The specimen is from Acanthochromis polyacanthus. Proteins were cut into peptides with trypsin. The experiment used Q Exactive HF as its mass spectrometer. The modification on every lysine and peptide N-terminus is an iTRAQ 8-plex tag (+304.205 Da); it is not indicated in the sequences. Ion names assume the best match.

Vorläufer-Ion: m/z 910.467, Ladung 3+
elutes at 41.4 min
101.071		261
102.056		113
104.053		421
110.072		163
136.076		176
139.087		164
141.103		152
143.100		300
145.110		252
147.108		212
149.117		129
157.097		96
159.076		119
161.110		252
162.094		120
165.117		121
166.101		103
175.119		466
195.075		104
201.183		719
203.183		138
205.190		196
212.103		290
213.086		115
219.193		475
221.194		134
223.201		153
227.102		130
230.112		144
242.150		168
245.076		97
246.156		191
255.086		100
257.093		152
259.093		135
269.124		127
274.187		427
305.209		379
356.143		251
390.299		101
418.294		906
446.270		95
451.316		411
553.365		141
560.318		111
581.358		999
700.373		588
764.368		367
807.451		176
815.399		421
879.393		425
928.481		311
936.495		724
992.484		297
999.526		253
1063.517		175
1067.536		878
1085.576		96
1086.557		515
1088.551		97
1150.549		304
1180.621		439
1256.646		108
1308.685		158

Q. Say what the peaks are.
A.
ion	m/z
y1+ +R	175.119
y2+ +A	246.156
y4+ +SI	446.270
y5+ +N	560.318
y7+ +GM(+15.99)	764.368
y8+ +D	879.393
y9+ +I	992.484
y10+ +A	1063.517
y11+ +S	1150.549
b1+ +I	418.294
b2+ +Y	581.358
b4+ +PE	807.451
b5+ +E	936.495
b6+ +M	1067.536
b7+ +I	1180.621
b8+ +Q	1308.685
y7-CH4SO+	700.373
y8-CH4SO+	815.399
y9-CH4SO+	928.481
y11-CH4SO+	1086.557
a1+	390.299
a2+	553.365
internal TG	159.076
internal QT-H2O	212.103
internal PE	227.102
internal QT	230.112
internal IQ	242.150
internal EE	259.093
internal PEE	356.143
imm. Q	101.071
imm. E	102.056
imm. M	104.053
imm. Y	136.076
cleaved tag	305.209

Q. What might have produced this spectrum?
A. IYPEEMIQTGISAIDGM(+15.99)NSIAR
ID confidence: confident

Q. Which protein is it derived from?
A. Vacuolar proton pump subunit B (A0A3Q1FJP8), residues 155 to 176 (other genes whose proteins hold it: 2).

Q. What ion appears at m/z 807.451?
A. m/z 807.451 represents b4+, namely the first 4 residues (IYPE), charge 1+.

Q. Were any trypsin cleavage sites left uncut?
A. None were missed.

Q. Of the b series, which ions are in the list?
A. b1, b2, b4, b5, b6, b7 and b8.